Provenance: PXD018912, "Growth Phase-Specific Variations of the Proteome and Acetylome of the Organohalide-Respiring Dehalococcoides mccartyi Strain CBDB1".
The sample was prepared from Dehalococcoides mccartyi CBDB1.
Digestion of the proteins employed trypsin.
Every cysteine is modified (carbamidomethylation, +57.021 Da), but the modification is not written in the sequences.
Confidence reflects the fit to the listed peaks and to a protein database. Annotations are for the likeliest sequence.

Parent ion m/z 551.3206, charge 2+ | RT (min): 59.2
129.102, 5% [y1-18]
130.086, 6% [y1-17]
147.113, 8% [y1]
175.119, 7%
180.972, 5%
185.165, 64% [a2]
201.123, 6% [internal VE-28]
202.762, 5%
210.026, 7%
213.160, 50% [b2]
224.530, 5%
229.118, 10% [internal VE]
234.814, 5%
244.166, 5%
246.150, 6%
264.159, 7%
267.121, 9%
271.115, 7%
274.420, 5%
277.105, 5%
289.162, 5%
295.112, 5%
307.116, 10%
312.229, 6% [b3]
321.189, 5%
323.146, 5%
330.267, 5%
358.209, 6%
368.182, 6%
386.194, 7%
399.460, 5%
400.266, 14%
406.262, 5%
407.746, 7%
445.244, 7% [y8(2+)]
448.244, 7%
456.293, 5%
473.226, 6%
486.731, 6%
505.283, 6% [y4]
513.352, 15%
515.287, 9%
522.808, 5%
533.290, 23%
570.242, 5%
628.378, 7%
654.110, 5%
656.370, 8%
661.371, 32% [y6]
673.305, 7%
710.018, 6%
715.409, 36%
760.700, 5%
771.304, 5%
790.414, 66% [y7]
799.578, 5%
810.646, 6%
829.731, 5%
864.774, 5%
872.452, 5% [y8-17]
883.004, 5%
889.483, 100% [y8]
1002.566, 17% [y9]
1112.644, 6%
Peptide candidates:
1. VLVEGVNMIK (confidence 0.99)
Modifications: none
Molecular formula: C49H88N12O14S
Calculated monoisotopic mass: 1100.6264 Da
Precursor error: +0.3 ppm
Backbone bonds with an ion: 6 of 9
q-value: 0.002
Organism: Dehalococcoides mccartyi
Residues whose order the peaks leave open: G5-V6, N7-I9